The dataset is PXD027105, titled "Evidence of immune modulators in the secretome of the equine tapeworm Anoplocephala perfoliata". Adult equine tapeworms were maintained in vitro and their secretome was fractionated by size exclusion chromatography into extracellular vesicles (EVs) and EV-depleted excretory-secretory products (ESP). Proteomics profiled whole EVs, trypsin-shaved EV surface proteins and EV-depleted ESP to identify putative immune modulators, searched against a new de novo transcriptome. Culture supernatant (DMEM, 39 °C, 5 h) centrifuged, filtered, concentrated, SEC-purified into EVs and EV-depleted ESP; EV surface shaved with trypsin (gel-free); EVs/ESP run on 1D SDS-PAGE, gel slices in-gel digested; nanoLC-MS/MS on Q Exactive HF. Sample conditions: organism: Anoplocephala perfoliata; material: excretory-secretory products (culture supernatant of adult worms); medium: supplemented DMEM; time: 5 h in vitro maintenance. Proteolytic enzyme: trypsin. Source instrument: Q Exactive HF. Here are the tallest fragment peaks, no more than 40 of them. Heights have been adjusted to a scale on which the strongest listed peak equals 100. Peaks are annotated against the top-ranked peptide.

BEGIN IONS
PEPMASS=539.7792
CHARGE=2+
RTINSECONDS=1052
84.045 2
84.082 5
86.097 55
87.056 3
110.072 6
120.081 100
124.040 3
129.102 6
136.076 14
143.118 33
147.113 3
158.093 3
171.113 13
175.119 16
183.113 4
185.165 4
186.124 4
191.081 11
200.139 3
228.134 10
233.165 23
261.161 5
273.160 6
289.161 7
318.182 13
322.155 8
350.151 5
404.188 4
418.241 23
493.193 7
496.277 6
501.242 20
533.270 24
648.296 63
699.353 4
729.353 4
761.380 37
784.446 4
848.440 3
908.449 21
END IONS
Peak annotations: y1 (175.119) | y4 (418.241) | y5 (533.270) | y6 (648.296) | y7 (761.380) | y8 (908.449) | b2 (171.113) | b3 (318.182) | y1-17 (158.093) | a2 (143.118) | LF-28 internal (233.165) | LF internal (261.161) | immonium L/I (86.097) | immonium F (120.081)
Best hit: GLFLDDATAR
Confidence in the match: 0.99
Modified residues: none
Formula: C47H75N13O16
Share of listed intensity explained: 73%
Backbone bonds with an ion: 6 of 9
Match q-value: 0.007
Observed mass: 1077.544 Da